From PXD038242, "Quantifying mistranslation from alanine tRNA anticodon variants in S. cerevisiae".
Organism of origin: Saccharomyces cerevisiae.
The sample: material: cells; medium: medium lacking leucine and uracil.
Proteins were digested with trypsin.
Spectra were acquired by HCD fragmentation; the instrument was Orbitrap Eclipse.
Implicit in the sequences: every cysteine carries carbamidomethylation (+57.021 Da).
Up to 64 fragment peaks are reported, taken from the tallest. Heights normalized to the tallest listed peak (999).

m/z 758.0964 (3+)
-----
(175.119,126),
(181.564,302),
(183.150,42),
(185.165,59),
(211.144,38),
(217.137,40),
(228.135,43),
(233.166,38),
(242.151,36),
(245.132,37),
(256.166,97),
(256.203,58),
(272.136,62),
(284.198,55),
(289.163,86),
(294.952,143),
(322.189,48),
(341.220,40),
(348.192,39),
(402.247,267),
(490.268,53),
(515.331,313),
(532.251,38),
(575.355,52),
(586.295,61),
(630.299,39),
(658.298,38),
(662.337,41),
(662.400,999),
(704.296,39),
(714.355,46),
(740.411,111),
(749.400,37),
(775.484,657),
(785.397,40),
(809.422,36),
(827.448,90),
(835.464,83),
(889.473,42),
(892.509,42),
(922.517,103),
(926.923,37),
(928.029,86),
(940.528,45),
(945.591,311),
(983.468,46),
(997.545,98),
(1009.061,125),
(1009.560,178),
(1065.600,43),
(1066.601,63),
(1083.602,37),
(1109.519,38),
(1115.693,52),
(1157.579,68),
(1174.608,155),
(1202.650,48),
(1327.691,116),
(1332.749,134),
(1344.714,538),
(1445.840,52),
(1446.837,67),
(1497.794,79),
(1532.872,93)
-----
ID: AALYALHSLGCK[Acetyl]K[Acetyl]IFIINR [0.90]
Precursor error: +4.9 ppm | Matched intensity: 68% | Cleavages seen: 16 of 18 | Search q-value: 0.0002 | Species: Saccharomyces cerevisiae | Neutral mass: 2271.267 Da | Stretches of unproven order: Y4-A5
Explained peaks:
175.119  y(1) +R
289.163  y(2) +N
402.247  y(3) +I
515.331  y(4) +I
662.400  y(5) +F
775.484  y(6) +I
945.591  y(7) +K[Acetyl]
1115.693  y(8) +K[Acetyl]
1332.749  y(10) +GC
1445.840  y(11) +L
1532.872  y(12) +S
835.464  y(13)(2+) +H
1009.061  y(16)(2+) +YAL
1065.600  y(17)(2+) +L
256.166  b(3) +AAL
490.268  b(5) +YA
740.411  b(7) +LH
827.448  b(8) +S
940.528  b(9) +L
997.545  b(10) +G
1157.579  b(11) +C
1327.691  b(12) +K[Acetyl]
1497.794  b(13) +K[Acetyl]
749.400  b(13)(2+)
272.136  y(2)-NH3
922.517  b(9)-H2O
228.135  int IN
256.203  int K[Acetyl]I-CO
284.198  int K[Acetyl]I
322.189  int ALH
341.220  int K[Acetyl]K[Acetyl]
348.192  int ALY
1009.560  y(16)(2+) M+1
1446.837  y(11) M+1